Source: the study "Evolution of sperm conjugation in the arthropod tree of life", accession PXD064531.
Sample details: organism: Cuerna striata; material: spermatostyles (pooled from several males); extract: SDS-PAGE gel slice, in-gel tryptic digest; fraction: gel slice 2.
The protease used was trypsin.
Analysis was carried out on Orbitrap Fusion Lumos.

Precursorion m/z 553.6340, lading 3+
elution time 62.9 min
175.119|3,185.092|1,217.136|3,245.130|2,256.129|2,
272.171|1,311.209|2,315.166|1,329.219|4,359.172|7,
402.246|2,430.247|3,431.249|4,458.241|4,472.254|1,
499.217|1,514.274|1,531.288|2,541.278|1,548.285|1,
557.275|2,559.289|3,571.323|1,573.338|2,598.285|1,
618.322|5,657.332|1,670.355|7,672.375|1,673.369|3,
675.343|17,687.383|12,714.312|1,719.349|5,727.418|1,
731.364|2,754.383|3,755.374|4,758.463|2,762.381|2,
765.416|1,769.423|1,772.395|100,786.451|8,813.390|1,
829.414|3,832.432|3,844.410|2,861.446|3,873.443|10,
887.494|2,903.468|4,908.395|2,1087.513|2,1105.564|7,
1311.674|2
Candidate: SKIPFNVTPGSEQVR, probability 99%
Error: +0.8 ppm | Matched intensity: 76% | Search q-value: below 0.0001 | Residues whose order the peaks leave open: S1-I3, P4-F5, Q13-V14
Annotated peaks: 175.119 = y1, 245.130 = int(PF), 256.129 = int(TPG), 311.209 = b3-H2O, 315.166 = int(NVT), 329.219 = b3, 359.172 = int(PFN), 402.246 = y3, 458.241 = int(PFNV), 472.254 = int(IPFN), 499.217 = int(PGSEQ), 531.288 = y4, 559.289 = int(PFNVT), 573.338 = b5, 598.285 = int(PGSEQV), 618.322 = y5, 657.332 = y6-H2O, 670.355 = b6-NH3, 675.343 = y6, 687.383 = b6, 754.383 = y7-H2O, 755.374 = y7-NH3, 769.423 = b7-NH3, 772.395 = y7, 786.451 = b7, 873.443 = y8, 887.494 = b8